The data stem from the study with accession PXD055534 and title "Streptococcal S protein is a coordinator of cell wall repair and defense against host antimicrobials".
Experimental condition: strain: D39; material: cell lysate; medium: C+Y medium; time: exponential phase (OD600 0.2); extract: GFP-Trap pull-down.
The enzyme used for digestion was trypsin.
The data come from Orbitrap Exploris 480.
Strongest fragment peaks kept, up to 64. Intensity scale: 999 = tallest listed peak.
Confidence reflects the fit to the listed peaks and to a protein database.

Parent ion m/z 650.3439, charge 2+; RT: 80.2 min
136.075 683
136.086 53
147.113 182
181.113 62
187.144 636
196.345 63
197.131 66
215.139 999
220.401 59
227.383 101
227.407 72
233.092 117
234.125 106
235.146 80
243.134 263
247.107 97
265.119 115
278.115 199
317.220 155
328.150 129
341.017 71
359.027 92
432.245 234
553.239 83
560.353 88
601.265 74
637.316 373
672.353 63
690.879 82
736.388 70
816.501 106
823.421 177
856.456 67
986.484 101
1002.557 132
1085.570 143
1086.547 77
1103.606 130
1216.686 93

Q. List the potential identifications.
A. TIVYSVPTEYK
Assignment confidence: secure

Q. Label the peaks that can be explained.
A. 136.075: imm Y, 147.113: y1, 187.144: a2, 197.131: b2-18, 215.139: b2, 328.150: int PTE, 637.316: y5, 736.388: y6, 823.421: y7, 986.484: y8

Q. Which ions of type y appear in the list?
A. y1, y5, y6, y7 and y8.